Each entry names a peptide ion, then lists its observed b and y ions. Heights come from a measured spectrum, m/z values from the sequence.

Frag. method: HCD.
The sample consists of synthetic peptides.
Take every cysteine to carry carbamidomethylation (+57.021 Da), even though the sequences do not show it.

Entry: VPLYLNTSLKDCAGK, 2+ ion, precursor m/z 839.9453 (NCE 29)
(147.113, 11) y(1)
(197.128, 42) b(2)
(204.134, 22) y(2)
(275.171, 11) y(3)
(310.213, 34) b(3)
(435.202, 26) y(4)
(473.276, 29) b(4)
(547.269, 6) y(10)++
(550.229, 24) y(5)
(586.360, 13) b(5)
(603.811, 6) y(11)++
(678.324, 21) y(6)
(685.343, 32) y(12)++
(700.403, 8) b(6)
(702.863, 2) b(12)++
(741.885, 9) y(13)++
(790.411, 100) y(14)++
(791.408, 46) y(7)
(878.440, 30) y(8)
(888.483, 3) b(8)
(979.488, 25) y(9)
(1001.567, 3) b(9)
(1093.531, 70) y(10)
(1206.615, 52) y(11)
(1244.688, 7) b(11)
(1369.678, 33) y(12)
(1475.756, 2) b(13)
(1482.762, 20) y(13)
(1579.815, 3) y(14)

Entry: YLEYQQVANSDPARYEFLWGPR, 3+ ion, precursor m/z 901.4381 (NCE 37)
(175.119, 5) y(1)
(272.172, 4) y(2)
(277.155, 25) b(2)
(329.193, 6) y(3)
(406.197, 9) b(3)
(515.273, 5) y(4)
(612.320, 3) y(9)++
(628.357, 3) y(5)
(696.365, 100) y(11)++
(775.425, 9) y(6)
(854.416, 2) y(14)++
(889.934, 12) y(15)++
(904.468, 3) y(7)
(939.468, 9) y(16)++
(1003.498, 7) y(17)++
(1067.531, 12) y(8)
(1149.059, 3) y(19)++
(1213.580, 3) y(20)++
(1391.722, 4) y(11)

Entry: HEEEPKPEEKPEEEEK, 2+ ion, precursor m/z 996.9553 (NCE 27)
(267.109, 54) b(2)
(396.151, 23) b(3)
(405.198, 15) y(3)
(525.194, 100) b(4)
(750.342, 30) b(6)
(760.336, 65) y(6)
(859.381, 32) b(14)++
(863.905, 23) y(14)++
(888.431, 18) y(7)
(923.903, 55) b(15)++
(928.426, 20) y(15)++
(976.437, 10) b(8)
(1105.480, 13) b(9)
(1233.575, 46) b(10)
(1243.569, 72) y(10)
(1459.670, 12) b(12)
(1468.717, 76) y(12)
(1717.755, 9) b(14)
(1726.802, 18) y(14)

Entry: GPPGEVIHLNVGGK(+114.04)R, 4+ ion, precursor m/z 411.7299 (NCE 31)
(155.081, 96) b(2)
(175.119, 17) y(1)
(209.132, 3) y(2)++
(237.643, 5) y(3)++
(417.257, 13) y(2)
(474.278, 34) y(3)
(497.279, 70) y(13)+++
(497.781, 45) y(8)++
(531.300, 98) y(4)
(554.323, 15) y(9)++
(603.857, 20) y(10)++
(630.368, 45) y(5)
(668.378, 39) y(11)++
(696.889, 86) y(12)++
(744.411, 100) y(6)
(745.415, 40) y(13)++
(857.495, 56) y(7)
(994.554, 28) y(8)

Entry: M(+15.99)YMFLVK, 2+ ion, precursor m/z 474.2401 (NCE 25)
(147.113, 53) y(1)
(246.181, 25) y(2)
(311.106, 22) b(2)
(319.191, 2) y(5)++
(359.265, 11) y(3)
(442.146, 14) b(3)
(506.334, 57) y(4)
(589.215, 8) b(4)
(637.374, 100) y(5)
(702.299, 7) b(5)
(800.438, 36) y(6)

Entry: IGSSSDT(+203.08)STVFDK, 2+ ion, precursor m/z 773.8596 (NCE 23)
(147.113, 24) y(1)
(171.113, 63) b(2)
(258.145, 48) b(3)
(262.140, 49) y(2)
(345.177, 23) b(4)
(409.208, 100) y(3)
(432.209, 17) b(5)
(508.277, 30) y(4)
(547.236, 35) b(6)
(609.324, 25) y(5)
(696.356, 41) y(6)
(717.318, 6) y(12)++
(1000.483, 40) y(7)
(1115.510, 24) y(8)
(1202.542, 35) y(9)
(1289.574, 19) y(10)
(1433.628, 9) y(12)

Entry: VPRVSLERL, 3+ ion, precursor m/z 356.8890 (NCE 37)
(132.102, 12) y(1)
(177.118, 3) b(3)++
(197.128, 2) b(2)
(288.203, 37) y(2)
(353.230, 15) b(3)
(417.246, 47) y(3)
(436.769, 16) y(7)++
(452.298, 1) b(4)
(485.296, 100) y(8)++
(530.330, 19) y(4)
(539.330, 4) b(5)
(617.362, 50) y(5)
(716.430, 59) y(6)

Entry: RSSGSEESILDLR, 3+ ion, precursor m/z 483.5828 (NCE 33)
(175.119, 15) y(1)
(258.661, 2) y(4)++
(288.203, 100) y(2)
(315.203, 2) y(5)++
(331.172, 1) b(3)
(367.159, 1) b(7)++
(388.194, 11) b(4)
(403.230, 34) y(3)
(410.675, 4) b(8)++
(475.226, 24) b(5)
(516.314, 73) y(4)
(604.269, 47) b(6)
(629.398, 20) y(5)
(716.430, 30) y(6)
(733.311, 31) b(7)
(820.343, 31) b(8)
(845.473, 7) y(7)
(933.427, 7) b(9)